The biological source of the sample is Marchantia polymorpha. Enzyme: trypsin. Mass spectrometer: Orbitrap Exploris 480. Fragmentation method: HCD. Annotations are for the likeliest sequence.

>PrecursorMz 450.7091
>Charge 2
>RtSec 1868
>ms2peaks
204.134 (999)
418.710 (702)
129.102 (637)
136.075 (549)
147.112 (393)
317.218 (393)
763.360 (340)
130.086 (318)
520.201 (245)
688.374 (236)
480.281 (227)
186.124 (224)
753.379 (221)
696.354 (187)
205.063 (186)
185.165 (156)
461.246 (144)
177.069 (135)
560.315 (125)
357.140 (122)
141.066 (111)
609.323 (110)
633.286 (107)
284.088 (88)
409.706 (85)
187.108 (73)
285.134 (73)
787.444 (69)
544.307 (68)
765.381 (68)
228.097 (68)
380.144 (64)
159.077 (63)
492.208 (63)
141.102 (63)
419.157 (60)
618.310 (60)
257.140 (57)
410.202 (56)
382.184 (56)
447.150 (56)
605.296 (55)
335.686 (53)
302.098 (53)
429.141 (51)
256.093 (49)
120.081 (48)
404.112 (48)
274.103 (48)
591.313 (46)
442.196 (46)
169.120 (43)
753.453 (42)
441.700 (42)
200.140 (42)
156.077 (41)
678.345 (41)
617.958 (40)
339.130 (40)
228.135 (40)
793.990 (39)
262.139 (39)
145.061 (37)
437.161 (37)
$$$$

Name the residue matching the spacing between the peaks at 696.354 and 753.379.
The separation is 57.025, consistent with glycine (G) at residue mass 57.021.

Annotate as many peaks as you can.
147.112 is y(1), 204.134 is y(2), 317.218 is y(3), 480.281 is y(4), 609.323 is y(5), 696.354 is y(6), 753.379 is y(7), 205.063 is b(2), 129.102 is y(1)-H2O, 130.086 is y(1)-NH3, 186.124 is y(2)-H2O, 187.108 is y(2)-NH3, 591.313 is y(5)-H2O, 678.345 is y(6)-H2O, 141.066 is b(2)-CH4SO, 228.097 is b(3)-CH4SO, 357.140 is b(4)-CH4SO, 520.201 is b(5)-CH4SO, 633.286 is b(6)-CH4SO, 177.069 is a(2), 418.710 is precursor-CH4SO²⁺, 441.700 is precursor-H2O²⁺, 442.196 is precursor-NH3²⁺, 145.061 is internal-GS, 256.093 is internal-GSE-H2O, 274.103 is internal-GSE, 380.144 is internal-SEY, 136.075 is immonium Y

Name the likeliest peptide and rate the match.
M[Oxidation]GSEYLGK
Confidence: confident, 99%
Probably mixed in: IVQVSAGAR (2+, m/z 450.77): 461.246 is y(5), 560.315 is y(6), 688.374 is y(7), 787.444 is y(8)